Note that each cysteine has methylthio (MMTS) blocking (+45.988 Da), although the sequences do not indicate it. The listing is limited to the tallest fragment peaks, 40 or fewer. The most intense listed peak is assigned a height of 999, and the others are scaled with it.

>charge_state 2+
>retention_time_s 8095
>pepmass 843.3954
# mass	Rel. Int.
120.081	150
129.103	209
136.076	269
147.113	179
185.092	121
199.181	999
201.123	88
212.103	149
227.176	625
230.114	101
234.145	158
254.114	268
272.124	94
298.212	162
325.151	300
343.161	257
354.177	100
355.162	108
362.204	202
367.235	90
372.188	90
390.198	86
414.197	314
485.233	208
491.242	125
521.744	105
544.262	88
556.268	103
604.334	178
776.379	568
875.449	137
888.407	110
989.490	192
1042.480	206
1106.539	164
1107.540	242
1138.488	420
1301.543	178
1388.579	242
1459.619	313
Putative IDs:
1. LIASYCNVGDIEGASK (prob. 99%)
Modifications: only the fixed ones
Calculated mass: 1684.7800 Da
Error: -2.3 ppm
Intensity explained: 61%
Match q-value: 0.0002
From protein: Leucine-rich PPR motif-containing protein, mitochondrial (LRPPRC, P42704)
Position in protein: 203-218
Protein's organism: Homo sapiens
Order not fixed by the main ion series: G9-D10, G13-A14
Peak assignments: 129.103 is y1-H2O, 136.076 is Y immonium, 147.113 is y1, 199.181 is a2, 227.176 is b2, 234.145 is y2, 272.124 is int(VGD), 298.212 is b3, 362.204 is y4, 367.235 is b4-H2O, 491.242 is y5, 604.334 is y6, 776.379 is y8, 875.449 is y9, 989.490 is y10, 1138.488 is y11, 1301.543 is y12, 1388.579 is y13, 1459.619 is y14

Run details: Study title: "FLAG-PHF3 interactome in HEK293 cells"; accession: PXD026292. The sample was prepared from Homo sapiens. The study identifies PHF3 as a reader of the phosphorylated RNA polymerase II C-terminal domain and a regulator of transcription and mRNA stability. This dataset maps the PHF3 interactome: FLAG-tagged PHF3 was transiently expressed in HEK293T cells and immunoprecipitated with anti-FLAG beads, with empty-vector immunoprecipitations as controls, across several independent experiments. Sample conditions: strain: HEK293T; material: cells (anti-FLAG immunoprecipitate); treatment: empty vector control; time: 48 h after transfection; extract: glycine eluate, trypsin digest. The proteins had been digested by trypsin. Fragmentation by HCD; spectra measured on Q Exactive.